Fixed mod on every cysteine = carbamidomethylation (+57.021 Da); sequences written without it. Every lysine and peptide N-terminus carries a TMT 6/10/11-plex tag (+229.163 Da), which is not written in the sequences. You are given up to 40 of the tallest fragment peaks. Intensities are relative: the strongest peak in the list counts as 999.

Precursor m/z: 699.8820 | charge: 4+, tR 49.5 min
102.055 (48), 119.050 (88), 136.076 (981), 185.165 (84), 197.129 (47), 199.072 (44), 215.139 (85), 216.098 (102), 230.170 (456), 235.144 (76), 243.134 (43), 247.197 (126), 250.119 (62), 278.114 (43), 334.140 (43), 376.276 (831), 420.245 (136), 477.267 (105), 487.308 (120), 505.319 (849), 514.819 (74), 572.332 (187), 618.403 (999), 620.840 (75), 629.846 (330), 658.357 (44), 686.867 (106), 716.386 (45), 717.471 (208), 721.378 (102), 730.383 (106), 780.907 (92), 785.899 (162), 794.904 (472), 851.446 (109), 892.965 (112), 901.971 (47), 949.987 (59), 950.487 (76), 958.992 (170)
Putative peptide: W(kyn)GPPKDDGGSEITNYVLEK
P(correct): 0.90
Mods: oxidation to kynurenine on W1
Mass error: +1.4 ppm
Intensity explained: 92%
Cleavages seen: 16 of 18
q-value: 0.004
Source protein: Titin (Ttn, A2ASS6)
Species: Mus musculus
Matched peaks:
376.276,y1
505.319,y2
618.403,y3
717.471,y4
420.245,b1
477.267,b2
514.819,b5++
572.332,b6++
629.846,b7++
658.357,b8++
686.867,b9++
730.383,b10++
794.904,b11++
851.446,b12++
901.971,b13++
958.992,b14++
487.308,y2-H2O
620.840,b7-H2O++
721.378,b10-H2O++
785.899,b11-H2O++
892.965,b13-H2O++
949.987,b14-H2O++
950.487,b14-NH3++
197.129,internal IT-H2O
215.139,internal IT
216.098,internal TN
243.134,internal EI
250.119,internal NY-CO
278.114,internal NY
102.055,immonium E
136.076,immonium Y
230.170,intact tag

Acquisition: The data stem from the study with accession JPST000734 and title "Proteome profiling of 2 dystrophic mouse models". Origin (species): Mus musculus. Recorded for this sample: strain: C57BL/6 background; material: tibialis anterior muscle; health: mixed: healthy and Duchenne muscular dystrophy models; time: 80 weeks of age; multiplexed genotypes: wild type, mdx, mdx52 (3 mice each); fraction: IEF fraction 38. The digest was prepared with trypsin. Acquisition: HCD on Q Exactive.